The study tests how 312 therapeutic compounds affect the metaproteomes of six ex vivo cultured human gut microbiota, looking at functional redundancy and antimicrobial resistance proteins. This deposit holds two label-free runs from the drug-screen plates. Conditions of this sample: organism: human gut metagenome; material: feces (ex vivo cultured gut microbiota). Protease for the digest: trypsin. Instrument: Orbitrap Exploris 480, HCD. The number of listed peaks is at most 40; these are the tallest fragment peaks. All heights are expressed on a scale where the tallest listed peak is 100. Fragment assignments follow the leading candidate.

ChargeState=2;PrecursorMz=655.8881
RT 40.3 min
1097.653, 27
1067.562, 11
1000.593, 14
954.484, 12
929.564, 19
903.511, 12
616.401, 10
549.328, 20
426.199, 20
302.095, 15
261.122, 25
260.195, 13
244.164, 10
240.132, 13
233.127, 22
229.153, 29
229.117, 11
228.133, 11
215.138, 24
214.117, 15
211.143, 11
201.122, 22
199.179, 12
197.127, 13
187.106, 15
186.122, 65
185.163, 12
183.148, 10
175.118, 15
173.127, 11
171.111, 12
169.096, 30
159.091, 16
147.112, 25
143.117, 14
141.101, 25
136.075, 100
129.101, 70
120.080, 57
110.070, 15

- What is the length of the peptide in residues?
  It has 13 residues.

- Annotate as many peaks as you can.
  y1-H2O 129.101; y1 147.112; a2 186.122; b2 214.117; int(PAA) 240.132; y2 260.195; y11^2+ 549.328; y6 616.401; y9 929.564; y10 1000.593; y11 1097.653

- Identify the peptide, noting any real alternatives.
  NVPAAELGSIVIK 99%